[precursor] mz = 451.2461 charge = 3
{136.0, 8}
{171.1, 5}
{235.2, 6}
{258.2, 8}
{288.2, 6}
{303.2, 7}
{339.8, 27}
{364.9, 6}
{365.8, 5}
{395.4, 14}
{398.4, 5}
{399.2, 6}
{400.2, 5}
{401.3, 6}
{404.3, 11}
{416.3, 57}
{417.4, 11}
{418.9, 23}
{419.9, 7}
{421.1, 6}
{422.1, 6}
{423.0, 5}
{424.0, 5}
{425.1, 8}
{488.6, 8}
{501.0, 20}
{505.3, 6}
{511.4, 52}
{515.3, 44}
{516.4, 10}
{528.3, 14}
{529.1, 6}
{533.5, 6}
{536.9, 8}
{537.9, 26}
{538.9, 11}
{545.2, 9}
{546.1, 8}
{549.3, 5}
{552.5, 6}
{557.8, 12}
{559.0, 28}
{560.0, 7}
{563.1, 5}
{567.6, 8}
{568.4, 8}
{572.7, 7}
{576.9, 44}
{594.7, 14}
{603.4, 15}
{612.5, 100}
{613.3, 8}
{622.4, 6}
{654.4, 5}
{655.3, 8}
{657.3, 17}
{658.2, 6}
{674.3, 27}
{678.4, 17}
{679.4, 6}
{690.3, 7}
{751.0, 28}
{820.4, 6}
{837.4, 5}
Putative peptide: KASEEEYVIRK
Confidence in the match: 0.99
Close rivals: none in contention
Modified residues: none
Elemental formula: C59H98N16O20
Monoisotopic mass: 1350.7143 Da
Explained intensity: 51%
Protein match: Rho guanine nucleotide exchange factor 6 (Arhgef6, Q8K4I3)
Organism: Mus musculus
Precursor neutral mass: 1350.716 Da
Ions assigned: 612.5 y10(2+), 416.3 y3, 576.9 y9(2+), 515.3 y4, 674.3 b6, 339.8 y5(2+), 678.4 y5, 657.3 b6-NH3, 603.4 b10(2+) or y10-H2O(2+), 395.4 y6-H2O(2+), 594.7 b10-NH3(2+) or b10-H2O(2+), 404.3 y6(2+), 417.4 y3 13C, 516.4 y4 13C, 545.2 b5, 136.0 imm(Y), 258.2 y4(2+), 303.2 y2, 658.2 b6-NH3 13C, 679.4 y5 13C, 837.4 b7

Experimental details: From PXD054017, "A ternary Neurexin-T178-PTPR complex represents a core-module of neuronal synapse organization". The study covers Mus musculus and Rattus norvegicus. Sample details: material: brain membrane fraction; treatment: affinity purification with anti-GBRG2; method: Orbitrap Elite, CID top10. Protease for the digest: trypsin. Low-resolution MS/MS; allow 0.5 m/z on fragment masses.